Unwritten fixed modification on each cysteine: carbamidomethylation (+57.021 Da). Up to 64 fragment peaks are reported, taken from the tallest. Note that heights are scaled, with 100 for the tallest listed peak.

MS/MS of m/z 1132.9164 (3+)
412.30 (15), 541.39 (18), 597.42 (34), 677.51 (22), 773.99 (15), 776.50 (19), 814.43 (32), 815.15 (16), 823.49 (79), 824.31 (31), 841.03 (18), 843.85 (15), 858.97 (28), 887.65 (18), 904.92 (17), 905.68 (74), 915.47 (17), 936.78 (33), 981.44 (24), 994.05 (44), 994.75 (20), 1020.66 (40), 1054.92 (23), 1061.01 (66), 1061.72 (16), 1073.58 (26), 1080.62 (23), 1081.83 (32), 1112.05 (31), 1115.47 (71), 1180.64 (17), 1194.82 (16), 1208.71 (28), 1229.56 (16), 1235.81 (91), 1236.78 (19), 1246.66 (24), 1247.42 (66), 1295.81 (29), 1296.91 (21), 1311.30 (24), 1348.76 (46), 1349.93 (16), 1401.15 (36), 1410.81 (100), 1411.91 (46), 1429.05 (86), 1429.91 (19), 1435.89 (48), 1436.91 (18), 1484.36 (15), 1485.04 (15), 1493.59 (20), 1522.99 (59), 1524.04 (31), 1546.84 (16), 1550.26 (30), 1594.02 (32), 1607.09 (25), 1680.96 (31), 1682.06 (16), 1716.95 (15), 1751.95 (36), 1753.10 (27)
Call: SETIR(+10.01)PELSNASDK(+8.01)VASASSLSQDEVK(+8.01)ELNR(+10.01) (99%)
PTMs: a heavy SILAC label on R5, a heavy SILAC label on K14, a heavy SILAC label on K27 and a heavy SILAC label on R31
Precursor mass error: +0.6 ppm
Explained intensity: 74%
Bond coverage: 21 of 30
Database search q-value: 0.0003
From protein: HTH-type transcriptional regulator MgrA (mgrA, P0C1S0)
Organism: Staphylococcus aureus
Neutral mass: 3395.727 Da
Residues the ladder does not order: S1-E2, T3-R5, P6-A11, S22-Q23
Annotation:
541.39,y4
677.51,y5
776.50,y6
905.68,y7
1020.66,y8
1235.81,y10
1348.76,y11
1435.89,y12
1522.99,y13
1594.02,y14
1680.96,y15
841.03,y15^2+
1751.95,y16
994.05,y18^2+
1401.15,y26^2+
1061.01,y29^3+
597.42,b5
1208.71,b11
1295.81,b12
1410.81,b13
1546.84,b14
773.99,b14^2+
1716.95,b16
981.44,b19^2+
1081.83,b21^2+
1246.66,b24^2+
1311.30,b25^2+
1429.05,b27^2+
1493.59,b28^2+
1550.26,b29^2+
1607.09,b30^2+
887.65,y7-18
412.30,y3 or b7^2+
823.49,b7 or b15^2+
858.97,b16^2+ or y24^3+
1236.78,y10 isotope
1296.91,b12 isotope
1349.93,y11 isotope
1411.91,b13 isotope
1436.91,y12 isotope
1524.04,y13 isotope
1682.06,y15 isotope
1753.10,y16 isotope

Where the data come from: The sample was sourced from Staphylococcus aureus subsp. aureus str. Newman. The digest was prepared with trypsin. Fragment tolerance: 0.5 m/z.